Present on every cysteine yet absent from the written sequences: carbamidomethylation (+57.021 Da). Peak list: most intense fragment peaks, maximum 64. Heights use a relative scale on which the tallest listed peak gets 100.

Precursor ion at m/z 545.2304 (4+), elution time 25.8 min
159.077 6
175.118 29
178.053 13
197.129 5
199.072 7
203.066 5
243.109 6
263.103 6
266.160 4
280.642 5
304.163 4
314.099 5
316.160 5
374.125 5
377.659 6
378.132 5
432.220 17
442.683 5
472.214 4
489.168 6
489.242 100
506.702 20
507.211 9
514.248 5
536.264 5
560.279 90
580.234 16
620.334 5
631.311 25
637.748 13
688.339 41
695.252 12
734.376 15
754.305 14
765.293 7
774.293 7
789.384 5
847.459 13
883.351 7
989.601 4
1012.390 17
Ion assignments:
ion	m/z
y1 +R	175.118
y2 +E	304.163
y3 +Q	432.220
y4 +G	489.242
y5 +A	560.279
y5++	280.642
y6 +A	631.311
y6++	316.160
y7 +G	688.339
y8 +T	789.384
b2 +KH	266.160
b8	754.305
b8++	377.659
b9 +E	883.351
b10 +E	1012.390
b10++	506.702
b11++ +F	580.234
b12++ +D	637.748
b13++ +D	695.252
b15++ +TG	774.293
y4-NH3	472.214
b15-H2O++	765.293
internal TG	159.077
internal DS	203.066
internal FD	263.103
internal FDD	378.132
Best hit: KHGGGDSDEEFDDTGAAGQER
Certainty: secure, 99%
Modified residues: none | Chemical formula: C86H128N28O39 | Monoisotopic mass: 2176.8893 Da | Backbone bonds with an ion: 14 of 20 | Species: Amycolatopsis mediterranei | Specificity: one end was not made by the enzyme | Order not shown by the fragments: K1-H2, G3-D8

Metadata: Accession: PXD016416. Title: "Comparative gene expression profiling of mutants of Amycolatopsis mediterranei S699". The sample analysed here came from Amycolatopsis mediterranei S699. The sample: material: cells. enzyme=trypsin. Measurements were performed with Q Exactive as the instrument.